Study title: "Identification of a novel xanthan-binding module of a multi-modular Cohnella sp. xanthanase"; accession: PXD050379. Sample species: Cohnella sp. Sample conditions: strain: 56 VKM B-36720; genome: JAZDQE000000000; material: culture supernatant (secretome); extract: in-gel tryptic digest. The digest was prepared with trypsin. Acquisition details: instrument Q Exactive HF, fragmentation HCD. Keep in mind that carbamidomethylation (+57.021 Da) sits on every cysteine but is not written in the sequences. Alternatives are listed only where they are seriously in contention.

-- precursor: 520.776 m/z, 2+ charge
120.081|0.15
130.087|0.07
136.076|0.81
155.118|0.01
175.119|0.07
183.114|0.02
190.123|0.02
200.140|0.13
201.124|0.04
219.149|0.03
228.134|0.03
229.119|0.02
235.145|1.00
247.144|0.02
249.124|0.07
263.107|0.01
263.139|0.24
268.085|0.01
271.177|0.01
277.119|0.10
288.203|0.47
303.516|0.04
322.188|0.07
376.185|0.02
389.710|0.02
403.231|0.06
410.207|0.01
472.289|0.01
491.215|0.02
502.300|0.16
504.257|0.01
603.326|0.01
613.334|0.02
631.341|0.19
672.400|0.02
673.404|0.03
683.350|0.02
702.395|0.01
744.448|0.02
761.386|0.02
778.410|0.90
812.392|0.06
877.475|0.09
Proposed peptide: YVFEVDLR
Match confidence: almost certain, 99%
Chemical formula: C49H73N11O14 | Theoretical neutral mass: 1039.5338 Da | Matched intensity: 88% | Backbone bonds with an ion: 7 of 7 | Order taken from the database: none
Interpreted peaks: a2 235.145 | y6 778.410 | immonium Y 136.076 | y2 288.203 | b2 263.139 | y5 631.341 | y4 502.300 | immonium F 120.081 | internal FE 277.119 | y7 877.475 | internal FE-CO 249.124 | y1 175.119 | y3 403.231 | internal EV-CO 201.124 | internal VF-CO 219.149 | internal EV 229.119 | internal FEVD 491.215 | y5-H2O 613.334 | y6-NH3 761.386 | y6++ 389.710 | internal VFE 376.185 | internal VF 247.144 | y2-NH3 271.177 | b3 410.207